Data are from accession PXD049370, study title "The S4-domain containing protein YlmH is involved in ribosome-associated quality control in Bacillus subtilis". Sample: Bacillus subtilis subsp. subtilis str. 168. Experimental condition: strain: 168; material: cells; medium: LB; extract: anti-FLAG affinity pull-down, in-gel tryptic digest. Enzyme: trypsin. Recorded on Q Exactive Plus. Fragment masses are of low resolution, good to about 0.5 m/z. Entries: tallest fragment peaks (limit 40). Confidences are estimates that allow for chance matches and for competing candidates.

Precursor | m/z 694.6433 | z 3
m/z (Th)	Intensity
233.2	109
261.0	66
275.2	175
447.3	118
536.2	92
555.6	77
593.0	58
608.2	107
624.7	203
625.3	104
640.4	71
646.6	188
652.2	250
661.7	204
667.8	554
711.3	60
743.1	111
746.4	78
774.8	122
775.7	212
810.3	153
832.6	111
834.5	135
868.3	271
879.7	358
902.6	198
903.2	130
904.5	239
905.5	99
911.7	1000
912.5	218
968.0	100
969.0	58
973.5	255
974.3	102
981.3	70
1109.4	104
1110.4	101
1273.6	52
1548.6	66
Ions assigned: 275.2 y2 +KK; 447.3 y4 +GD; 810.3 y7 +TM(+15.99)D; 973.5 y8 +Y; 624.7 y10++ +FQ; 711.3 y12++ +GD; 1548.6 y13 +K; 774.8 y13++; 832.6 y14++ +D; 868.3 y15++ +A; 911.7 y16++ +S; 608.2 y16+++; 968.0 y17++ +L; 261.0 b2 +M(+15.99)L; 981.3 b9; 1109.4 b10 +Q; 904.5 b16++; 902.6 y16-H2O++; 233.2 a2; 974.3 y8 M+1
What it could be:
#1 M(+15.99)LSADKGDFQYTM(+15.99)DGDKK (almost certain, 99%)
Formula: C87H136N22O33S2 | Theoretical neutral mass: 2080.9082 Da | Precursor mass error: -0.0 ppm | Explained intensity: 54% | Cleavages seen: 12 of 17 | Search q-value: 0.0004 | Protein match: Methyl-accepting chemotaxis protein McpA (mcpA, P39214)